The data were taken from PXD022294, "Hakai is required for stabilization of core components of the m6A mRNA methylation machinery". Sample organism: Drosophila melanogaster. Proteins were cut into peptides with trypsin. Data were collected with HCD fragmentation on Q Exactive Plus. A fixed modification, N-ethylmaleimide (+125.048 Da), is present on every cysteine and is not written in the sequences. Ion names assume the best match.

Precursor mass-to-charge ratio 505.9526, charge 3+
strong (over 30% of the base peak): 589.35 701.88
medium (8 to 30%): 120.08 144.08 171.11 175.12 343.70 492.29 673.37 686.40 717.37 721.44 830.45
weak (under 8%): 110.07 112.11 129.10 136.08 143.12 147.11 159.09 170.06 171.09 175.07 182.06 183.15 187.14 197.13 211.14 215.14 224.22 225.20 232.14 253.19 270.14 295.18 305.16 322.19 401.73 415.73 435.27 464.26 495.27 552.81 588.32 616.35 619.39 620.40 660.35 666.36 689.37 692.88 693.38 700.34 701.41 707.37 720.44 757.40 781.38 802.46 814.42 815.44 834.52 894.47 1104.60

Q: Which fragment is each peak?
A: Imm-F 120.08, a2 143.12, b2 171.11, y1 175.12, y5++ 295.18, y2-NH3 305.16, y2 322.19, y6++ 343.70, b7++ 415.73, y3 435.27, b8++ 464.26, y4 492.29, b5 588.32, y5 589.35, y10++ 616.35, y11++ 673.37, y6 686.40, y12-H2O++ 692.88, y12-NH3++ 693.38, b6 701.41, y12++ 701.88, a7 802.46, y7 815.44, b7 830.45

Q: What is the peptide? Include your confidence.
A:
  IGNFRLEPPGLFR, firm

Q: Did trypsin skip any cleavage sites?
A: 1 (after R5).